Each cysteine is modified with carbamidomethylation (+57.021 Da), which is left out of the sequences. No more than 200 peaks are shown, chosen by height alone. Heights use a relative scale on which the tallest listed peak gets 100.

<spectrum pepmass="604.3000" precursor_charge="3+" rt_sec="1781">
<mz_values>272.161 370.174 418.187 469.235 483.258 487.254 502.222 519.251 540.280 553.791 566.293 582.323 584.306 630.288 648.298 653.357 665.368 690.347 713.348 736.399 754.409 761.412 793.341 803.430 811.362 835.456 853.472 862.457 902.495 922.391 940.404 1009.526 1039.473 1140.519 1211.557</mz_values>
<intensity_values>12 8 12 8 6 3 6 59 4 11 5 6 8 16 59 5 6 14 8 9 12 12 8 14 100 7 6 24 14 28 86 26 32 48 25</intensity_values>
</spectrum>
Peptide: GITINTATVEYETENR
Confidence in the match: confident
Formula: C76H123N21O30
Theoretical neutral mass: 1809.8745 Da
Bonds covered: 8 of 15
Identified fragments: b3 (272.16) | y4-NH3 (502.22) | y4 (519.25) | b6-H2O (582.32) | y5-H2O (630.29) | y5 (648.30) | b8-H2O (754.41) | y6 (811.36) | y7-H2O (922.39) | y7 (940.40) | y8 (1039.47) | y9 (1140.52) | y10 (1211.56)

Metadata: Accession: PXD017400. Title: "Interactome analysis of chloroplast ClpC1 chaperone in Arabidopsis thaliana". The sample under study is from Arabidopsis thaliana. Conditions of this sample: material: rosette leaf, StrepTactin affinity eluate. Peptides were produced with trypsin as the protease. Mass spectrometer used: Q Exactive.